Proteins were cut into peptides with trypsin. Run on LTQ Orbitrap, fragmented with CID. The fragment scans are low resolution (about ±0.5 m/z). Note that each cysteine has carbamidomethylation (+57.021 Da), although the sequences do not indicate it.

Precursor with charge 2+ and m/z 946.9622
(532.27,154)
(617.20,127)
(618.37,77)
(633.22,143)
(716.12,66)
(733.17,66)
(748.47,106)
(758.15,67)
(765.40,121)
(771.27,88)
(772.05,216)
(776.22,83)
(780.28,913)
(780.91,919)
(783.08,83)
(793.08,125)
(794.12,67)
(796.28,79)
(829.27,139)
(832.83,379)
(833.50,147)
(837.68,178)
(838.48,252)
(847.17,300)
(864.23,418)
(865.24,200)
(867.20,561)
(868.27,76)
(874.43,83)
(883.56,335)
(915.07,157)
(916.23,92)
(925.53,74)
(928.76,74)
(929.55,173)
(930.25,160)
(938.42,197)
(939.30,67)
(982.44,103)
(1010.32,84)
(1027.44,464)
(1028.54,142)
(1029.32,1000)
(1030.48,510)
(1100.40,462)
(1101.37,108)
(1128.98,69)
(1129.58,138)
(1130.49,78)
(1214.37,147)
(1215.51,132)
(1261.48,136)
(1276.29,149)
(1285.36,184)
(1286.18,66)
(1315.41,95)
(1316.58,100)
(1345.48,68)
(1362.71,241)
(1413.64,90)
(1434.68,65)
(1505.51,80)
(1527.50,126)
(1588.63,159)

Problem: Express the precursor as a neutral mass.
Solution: With 1.00728 as the proton mass, (m/z − 1.00728) × 2 = 1891.910 Da.

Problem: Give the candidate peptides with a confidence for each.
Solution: AFDPM(ox)TNAPSEVSAAQLK, almost certain

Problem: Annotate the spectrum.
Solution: 617.20 y6; 716.12 y7 +V; 1029.32 y10 +PSE; 1100.40 y11 +A; 1214.37 y12 +N; 1315.41 y13 +T; 780.28 y15(2+) +PM(ox); 837.68 y16(2+) +D; 793.08 b7; 864.23 b8 +A; 1276.29 b12; 1434.68 b14 +SA; 1505.51 b15 +A; 776.22 b7-NH3; 847.17 b8-NH3; 1345.48 b13-H2O; 794.12 b7 M+1; 865.24 b8 M+1; 1030.48 y10 M+1; 1101.37 y11 M+1; 1215.51 y12 M+1

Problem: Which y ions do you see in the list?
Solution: y6, y7, y10, y11, y12, y13, y15 and y16.